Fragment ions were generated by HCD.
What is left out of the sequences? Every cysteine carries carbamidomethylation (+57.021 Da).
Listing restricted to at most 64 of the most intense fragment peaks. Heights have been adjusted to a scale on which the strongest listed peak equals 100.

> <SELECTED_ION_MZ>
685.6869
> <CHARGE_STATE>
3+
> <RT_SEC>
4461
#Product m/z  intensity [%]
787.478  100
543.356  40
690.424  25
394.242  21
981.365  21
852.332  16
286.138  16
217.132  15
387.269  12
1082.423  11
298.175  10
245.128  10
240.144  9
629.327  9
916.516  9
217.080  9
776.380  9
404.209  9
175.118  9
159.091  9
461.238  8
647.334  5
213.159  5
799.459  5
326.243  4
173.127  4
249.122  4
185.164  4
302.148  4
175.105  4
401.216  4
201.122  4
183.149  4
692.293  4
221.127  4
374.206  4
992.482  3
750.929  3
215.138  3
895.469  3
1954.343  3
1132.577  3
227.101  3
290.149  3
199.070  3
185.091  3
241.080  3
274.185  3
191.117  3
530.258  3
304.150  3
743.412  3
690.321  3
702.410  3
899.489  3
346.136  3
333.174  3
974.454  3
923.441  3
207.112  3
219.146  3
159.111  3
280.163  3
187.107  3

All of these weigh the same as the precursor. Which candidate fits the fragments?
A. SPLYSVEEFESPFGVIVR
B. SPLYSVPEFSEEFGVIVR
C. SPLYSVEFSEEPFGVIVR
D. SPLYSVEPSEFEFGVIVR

Answer: C (SPLYSVEFSEEPFGVIVR). Match counts for b and y ions: 12 for A, 9 for B, 14 for C and 10 for D.

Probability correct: 99%
Interpreted peaks: 175.118 is y1; 274.185 is y2; 387.269 is y3; 543.356 is y5; 690.424 is y6; 787.478 is y7; 394.242 is y7^2+; 916.516 is y8; 1132.577 is y10; 185.091 is b2; 298.175 is b3; 461.238 is b4; 647.334 is b6; 776.380 is b7; 923.441 is b8; 899.489 is y8-NH3; 280.163 is b3-H2O; 530.258 is b5-H2O; 629.327 is b6-H2O; 159.111 is internal SV-CO; 185.164 is internal VI-CO; 187.107 is internal SV; 199.070 is internal SE-H2O; 213.159 is internal VI; 217.080 is internal SE; 217.132 is internal PF-CO; 227.101 is internal EP; 245.128 is internal PF; 302.148 is internal PFG; 374.206 is internal PLY; 401.216 is internal PFGV